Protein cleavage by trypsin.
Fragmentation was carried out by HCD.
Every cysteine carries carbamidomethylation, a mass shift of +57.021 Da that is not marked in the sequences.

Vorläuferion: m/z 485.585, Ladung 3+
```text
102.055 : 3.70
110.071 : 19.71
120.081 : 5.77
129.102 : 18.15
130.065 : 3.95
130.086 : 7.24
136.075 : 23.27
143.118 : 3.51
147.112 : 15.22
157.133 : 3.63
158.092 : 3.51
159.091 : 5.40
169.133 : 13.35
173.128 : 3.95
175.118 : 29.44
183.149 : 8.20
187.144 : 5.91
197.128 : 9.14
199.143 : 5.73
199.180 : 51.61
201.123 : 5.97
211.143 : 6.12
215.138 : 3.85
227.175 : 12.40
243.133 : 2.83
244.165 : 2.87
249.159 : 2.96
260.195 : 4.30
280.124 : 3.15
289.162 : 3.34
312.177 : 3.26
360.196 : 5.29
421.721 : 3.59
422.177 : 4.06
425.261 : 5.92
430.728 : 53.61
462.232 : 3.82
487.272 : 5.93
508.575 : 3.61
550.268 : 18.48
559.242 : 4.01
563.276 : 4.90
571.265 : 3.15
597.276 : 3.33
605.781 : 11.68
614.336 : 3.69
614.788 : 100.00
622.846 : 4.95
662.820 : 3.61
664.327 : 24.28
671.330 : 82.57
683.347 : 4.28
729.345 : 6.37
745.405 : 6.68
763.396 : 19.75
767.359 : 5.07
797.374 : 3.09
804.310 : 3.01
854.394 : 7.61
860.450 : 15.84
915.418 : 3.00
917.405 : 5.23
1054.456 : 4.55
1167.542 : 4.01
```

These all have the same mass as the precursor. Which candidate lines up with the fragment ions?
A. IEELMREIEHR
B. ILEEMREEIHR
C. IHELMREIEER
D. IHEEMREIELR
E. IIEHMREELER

Selected: B, ILEEMREEIHR. Totals of matched b and y ions: 5 for A, 8 for B, 2 for C, 3 for D and 5 for E.

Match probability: 99%
Explained peaks: 102.06: imm E | 110.07: imm H | 158.09: y1-NH3 | 175.12: y1 | 199.18: a2 | 215.14: LE-CO internal | 227.18: b2 | 243.13: LE internal | 312.18: y2 | 425.26: y3 | 550.27: y8++ | 605.78: y9-H2O++ | 614.79: y9++ | 662.82: y10-NH3++ | 671.33: y10++ | 683.35: y5